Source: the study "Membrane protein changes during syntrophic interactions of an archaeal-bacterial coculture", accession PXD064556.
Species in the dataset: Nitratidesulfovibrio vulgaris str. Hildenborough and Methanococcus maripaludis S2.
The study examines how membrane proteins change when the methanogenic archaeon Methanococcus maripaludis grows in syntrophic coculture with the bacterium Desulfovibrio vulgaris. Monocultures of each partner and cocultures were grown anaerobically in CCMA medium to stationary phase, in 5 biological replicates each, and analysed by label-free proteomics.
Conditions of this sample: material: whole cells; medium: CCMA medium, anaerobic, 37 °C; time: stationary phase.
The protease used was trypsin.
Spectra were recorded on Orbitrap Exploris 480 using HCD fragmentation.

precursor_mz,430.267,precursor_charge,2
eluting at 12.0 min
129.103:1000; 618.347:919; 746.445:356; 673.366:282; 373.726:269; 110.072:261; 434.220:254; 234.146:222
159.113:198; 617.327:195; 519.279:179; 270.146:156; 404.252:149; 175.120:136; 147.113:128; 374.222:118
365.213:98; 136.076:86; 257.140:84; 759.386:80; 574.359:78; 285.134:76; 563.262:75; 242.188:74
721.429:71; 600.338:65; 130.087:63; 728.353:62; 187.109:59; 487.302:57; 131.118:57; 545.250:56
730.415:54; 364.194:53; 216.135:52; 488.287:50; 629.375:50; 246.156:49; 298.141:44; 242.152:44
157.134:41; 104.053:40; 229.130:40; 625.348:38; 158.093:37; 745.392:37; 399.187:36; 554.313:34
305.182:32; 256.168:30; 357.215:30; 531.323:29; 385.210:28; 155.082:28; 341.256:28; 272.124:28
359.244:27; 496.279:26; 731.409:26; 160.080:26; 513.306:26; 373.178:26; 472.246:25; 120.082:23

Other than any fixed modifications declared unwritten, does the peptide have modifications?
Negative.

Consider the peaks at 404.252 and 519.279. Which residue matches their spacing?
The interval measures 115.027 and matches aspartate (D), residue mass 115.027.

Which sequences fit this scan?
1. IKVDGLSK (0.99)

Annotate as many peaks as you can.
y1+ = 147.113 | y2+ = 234.146 | y4+ = 404.252 | y5+ = 519.279 | y6+ = 618.347 | y7+ = 746.445 | y7++ = 373.726 | b2+ = 242.188 | b3+ = 341.256 | b5+ = 513.306 | b7++ = 357.215 | y1-H2O+ = 129.103 | y1-NH3+ = 130.087 | y2-H2O+ = 216.135 | y6-H2O+ = 600.338 | y7-NH3++ = 365.213 | b5-NH3+ = 496.279 | b6-NH3++ = 305.182 | internal-VDG = 272.124 | internal-VDGL = 385.210
Probably co-isolated: HFVGLASK, charge 2, m/z 429.75; its peaks: b2+ = 285.134 | b5+ = 554.313 | y6+ = 574.359 | b6+ = 625.348 | y7+ = 721.429